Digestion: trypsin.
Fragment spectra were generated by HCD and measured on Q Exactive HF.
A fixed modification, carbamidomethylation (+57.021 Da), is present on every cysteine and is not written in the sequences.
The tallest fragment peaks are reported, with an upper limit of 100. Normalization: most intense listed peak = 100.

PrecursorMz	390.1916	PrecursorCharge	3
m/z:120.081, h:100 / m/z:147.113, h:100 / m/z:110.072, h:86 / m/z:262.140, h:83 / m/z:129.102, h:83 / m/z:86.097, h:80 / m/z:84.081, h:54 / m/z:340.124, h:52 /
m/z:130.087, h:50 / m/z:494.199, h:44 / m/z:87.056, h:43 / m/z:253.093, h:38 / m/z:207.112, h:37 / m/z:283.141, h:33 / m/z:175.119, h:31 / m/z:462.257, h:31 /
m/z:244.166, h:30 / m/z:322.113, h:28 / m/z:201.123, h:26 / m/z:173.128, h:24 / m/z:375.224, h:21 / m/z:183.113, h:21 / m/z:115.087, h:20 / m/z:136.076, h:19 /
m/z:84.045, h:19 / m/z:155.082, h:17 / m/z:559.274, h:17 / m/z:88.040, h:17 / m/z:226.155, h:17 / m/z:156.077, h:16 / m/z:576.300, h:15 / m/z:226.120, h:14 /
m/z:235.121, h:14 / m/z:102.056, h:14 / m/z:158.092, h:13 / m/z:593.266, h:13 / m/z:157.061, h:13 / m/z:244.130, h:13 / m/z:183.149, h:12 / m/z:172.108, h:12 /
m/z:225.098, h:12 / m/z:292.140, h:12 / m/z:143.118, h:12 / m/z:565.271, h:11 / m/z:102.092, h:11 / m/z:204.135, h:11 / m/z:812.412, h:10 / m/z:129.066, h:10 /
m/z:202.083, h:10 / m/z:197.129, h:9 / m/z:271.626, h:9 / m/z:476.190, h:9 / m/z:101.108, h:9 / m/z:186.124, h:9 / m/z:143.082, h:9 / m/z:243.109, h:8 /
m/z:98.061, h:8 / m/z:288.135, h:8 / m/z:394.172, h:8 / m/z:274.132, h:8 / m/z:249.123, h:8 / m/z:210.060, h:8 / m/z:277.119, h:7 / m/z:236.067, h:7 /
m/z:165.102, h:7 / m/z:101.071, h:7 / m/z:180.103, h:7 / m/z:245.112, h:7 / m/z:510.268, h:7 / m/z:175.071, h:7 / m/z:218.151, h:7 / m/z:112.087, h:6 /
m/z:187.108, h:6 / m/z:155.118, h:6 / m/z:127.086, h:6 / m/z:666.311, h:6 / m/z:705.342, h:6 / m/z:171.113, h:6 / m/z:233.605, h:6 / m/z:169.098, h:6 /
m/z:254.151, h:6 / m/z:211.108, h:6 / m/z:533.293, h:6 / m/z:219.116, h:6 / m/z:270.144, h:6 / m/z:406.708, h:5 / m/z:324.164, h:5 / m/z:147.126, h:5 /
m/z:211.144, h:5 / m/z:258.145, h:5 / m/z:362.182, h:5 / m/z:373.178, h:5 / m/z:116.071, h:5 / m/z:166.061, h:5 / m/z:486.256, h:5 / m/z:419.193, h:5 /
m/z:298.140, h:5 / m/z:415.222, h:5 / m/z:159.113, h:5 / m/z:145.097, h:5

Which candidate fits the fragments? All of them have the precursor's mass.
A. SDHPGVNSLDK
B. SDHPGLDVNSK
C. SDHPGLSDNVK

Pick A, SDHPGVNSLDK. How many b and y ions does each candidate match? 9 for A, 4 for B and 4 for C.

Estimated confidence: 0.99
Ion assignments: 147.11: y1, 262.14: y2, 375.22: y3, 462.26: y4, 576.30: y5, 415.22: y8²⁺, 340.12: b3, 494.20: b5, 593.27: b6, 129.10: y1-H2O, 130.09: y1-NH3, 244.13: y2-H2O, 245.11: y2-NH3, 559.27: y5-NH3, 812.41: y8-NH3, 406.71: y8-NH3²⁺, 322.11: b3-H2O, 476.19: b5-H2O, 288.14: b6-H2O²⁺, 175.07: a2, 565.27: a6, 254.15: int PGV, 292.14: int HPG, 84.08: imm. K-NH3, 86.10: imm. L/I, 87.06: imm. N, 88.04: imm. D, 101.11: imm. K, 110.07: imm. H